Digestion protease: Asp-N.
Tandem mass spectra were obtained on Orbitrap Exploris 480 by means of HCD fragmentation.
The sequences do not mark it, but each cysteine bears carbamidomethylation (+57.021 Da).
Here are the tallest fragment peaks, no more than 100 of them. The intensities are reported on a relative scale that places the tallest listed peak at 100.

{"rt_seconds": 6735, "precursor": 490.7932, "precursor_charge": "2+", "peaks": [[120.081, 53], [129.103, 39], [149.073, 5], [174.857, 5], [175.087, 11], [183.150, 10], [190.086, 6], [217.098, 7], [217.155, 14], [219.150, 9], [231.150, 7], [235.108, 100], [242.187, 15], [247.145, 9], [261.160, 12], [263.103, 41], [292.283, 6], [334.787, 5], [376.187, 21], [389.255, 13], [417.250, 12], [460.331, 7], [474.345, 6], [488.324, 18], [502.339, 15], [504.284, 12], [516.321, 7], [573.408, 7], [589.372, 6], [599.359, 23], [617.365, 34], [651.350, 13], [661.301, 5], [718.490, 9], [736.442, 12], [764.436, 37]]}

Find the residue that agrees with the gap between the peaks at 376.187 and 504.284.
That is a gap of 128.097, so it matches lysine (K) (residue mass 128.095).

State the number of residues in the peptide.
Its length is 8 residues.

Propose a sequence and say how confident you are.
DFIKIFVV
Estimated confidence: 0.99

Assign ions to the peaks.
m/z 217.155: y2
m/z 718.490: y6
m/z 263.103: b2
m/z 376.187: b3
m/z 504.284: b4
m/z 617.365: b5
m/z 764.436: b6
m/z 599.359: b5-H2O
m/z 235.108: a2
m/z 589.372: a5
m/z 736.442: a6
m/z 219.150: int. FV-CO
m/z 242.187: int. IK
m/z 247.145: int. FV
m/z 261.160: int. FI
m/z 389.255: int. FIK
m/z 488.324: int. KIFV
m/z 502.339: int. FIKI
m/z 120.081: imm. F

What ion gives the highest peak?
At m/z 235.108: a2, corresponding to the first 2 residues (DF), charge 1+, minus CO.

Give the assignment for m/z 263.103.
The peak at m/z 263.103 is b2: the first 2 residues (DF), charge 1+.

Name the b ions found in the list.
b2, b3, b4, b5 and b6.